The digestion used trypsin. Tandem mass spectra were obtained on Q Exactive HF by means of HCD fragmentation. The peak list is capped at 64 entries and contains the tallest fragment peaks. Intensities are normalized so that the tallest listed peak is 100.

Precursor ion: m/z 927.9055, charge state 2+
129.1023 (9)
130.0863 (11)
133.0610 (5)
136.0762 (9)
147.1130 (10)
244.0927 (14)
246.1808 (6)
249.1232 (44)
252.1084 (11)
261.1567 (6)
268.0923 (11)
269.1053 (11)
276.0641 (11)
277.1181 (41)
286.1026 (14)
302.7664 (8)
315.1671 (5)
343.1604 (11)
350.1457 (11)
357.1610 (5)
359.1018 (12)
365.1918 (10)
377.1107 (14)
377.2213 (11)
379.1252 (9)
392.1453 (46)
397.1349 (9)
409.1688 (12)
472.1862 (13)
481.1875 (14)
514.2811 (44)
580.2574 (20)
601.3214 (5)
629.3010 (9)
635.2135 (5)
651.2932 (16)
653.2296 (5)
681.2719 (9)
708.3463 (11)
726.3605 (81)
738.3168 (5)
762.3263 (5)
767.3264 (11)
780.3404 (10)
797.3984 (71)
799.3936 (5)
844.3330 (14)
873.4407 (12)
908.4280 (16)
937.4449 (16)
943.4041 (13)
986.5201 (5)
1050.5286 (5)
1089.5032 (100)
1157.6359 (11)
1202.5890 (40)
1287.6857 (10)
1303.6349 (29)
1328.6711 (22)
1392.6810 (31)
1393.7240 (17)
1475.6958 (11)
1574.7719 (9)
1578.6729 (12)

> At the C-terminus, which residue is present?
Lysine (K)

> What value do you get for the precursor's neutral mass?
The calculation (m/z − 1.00728) × 2 returns 1853.796 Da.

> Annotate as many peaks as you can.
129.1023 is y1-H2O, 130.0863 is y1-NH3, 136.0762 is immonium Y, 147.1130 is y1, 246.1808 is y2, 249.1232 is a2, 269.1053 is int(HM), 276.0641 is int(DC(cam)), 277.1181 is b2, 350.1457 is int(PDH), 359.1018 is int(DC(cam)T-H2O), 377.1107 is int(DC(cam)T), 377.2213 is y3, 392.1453 is b3, 481.1875 is int(PDHM), 514.2811 is y4, 580.2574 is int(PDHMV), 635.2135 is b5-H2O, 653.2296 is b5, 708.3463 is y6-H2O, 726.3605 is y6, 797.3984 is y7, 908.4280 is y8-H2O, 1089.5032 is y9, 1202.5890 is y10, 1303.6349 is y11

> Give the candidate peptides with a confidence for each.
FEDC(cam)TLYEAPDHMVK - secure